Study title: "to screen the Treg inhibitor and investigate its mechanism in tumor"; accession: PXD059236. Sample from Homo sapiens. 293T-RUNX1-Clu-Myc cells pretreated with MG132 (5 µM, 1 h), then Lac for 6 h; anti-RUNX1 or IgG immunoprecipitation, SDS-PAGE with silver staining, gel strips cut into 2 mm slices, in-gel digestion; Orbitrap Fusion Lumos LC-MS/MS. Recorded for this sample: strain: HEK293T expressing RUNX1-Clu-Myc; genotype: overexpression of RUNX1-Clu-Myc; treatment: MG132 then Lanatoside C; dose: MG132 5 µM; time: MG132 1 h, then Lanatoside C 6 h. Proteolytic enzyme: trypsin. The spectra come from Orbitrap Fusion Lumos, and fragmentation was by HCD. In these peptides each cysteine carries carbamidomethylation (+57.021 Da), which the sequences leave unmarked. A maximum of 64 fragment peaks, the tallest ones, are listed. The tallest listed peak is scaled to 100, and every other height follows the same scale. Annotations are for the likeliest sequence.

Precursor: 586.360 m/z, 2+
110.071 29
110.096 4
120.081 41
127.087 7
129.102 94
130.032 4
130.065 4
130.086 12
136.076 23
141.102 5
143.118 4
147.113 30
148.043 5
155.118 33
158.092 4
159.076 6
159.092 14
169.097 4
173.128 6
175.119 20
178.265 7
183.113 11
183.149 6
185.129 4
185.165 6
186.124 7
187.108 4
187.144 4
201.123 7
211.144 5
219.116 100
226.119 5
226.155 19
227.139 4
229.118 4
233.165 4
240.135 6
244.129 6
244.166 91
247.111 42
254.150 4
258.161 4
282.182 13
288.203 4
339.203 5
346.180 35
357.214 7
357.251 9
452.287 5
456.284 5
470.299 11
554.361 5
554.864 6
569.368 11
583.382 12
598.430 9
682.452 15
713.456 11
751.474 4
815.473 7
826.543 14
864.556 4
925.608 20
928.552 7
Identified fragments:
219.116,a2
129.102,y1-H2O
244.166,y2
247.111,b2
346.180,b3
147.113,y1
925.608,y8
226.155,y2-H2O
826.543,y7
282.182,b3-CH4SO
130.086,y1-NH3
183.113,b2-CH4SO
713.456,y6
470.299,int. LDKL
357.251,y3
598.430,y5
201.123,int. LD-CO
357.214,int. LDK
815.473,b7
928.552,b8
183.149,int. LP-CO
244.129,int. DK
554.864,precursor-CH4SO++ 13C
211.144,int. LP
456.284,int. VLDK
554.361,precursor-CH4SO++
864.556,b8-CH4SO
751.474,b7-CH4SO
227.139,y2-NH3
229.118,int. LD
What it could be:
  M[Oxidation]VVLDKLLPK - 99%
Mods: oxidation on M1
Calculated monoisotopic mass: 1170.7046 Da
Bond coverage: 7 of 9
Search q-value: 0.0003
Source protein: SWI/SNF-related matrix-associated actin-dependent regulator of chromatin subfamily A member 5 (SMARCA5, O60264)
Location: 485-494
Residues whose order the peaks leave open: M1-V2, K6-L7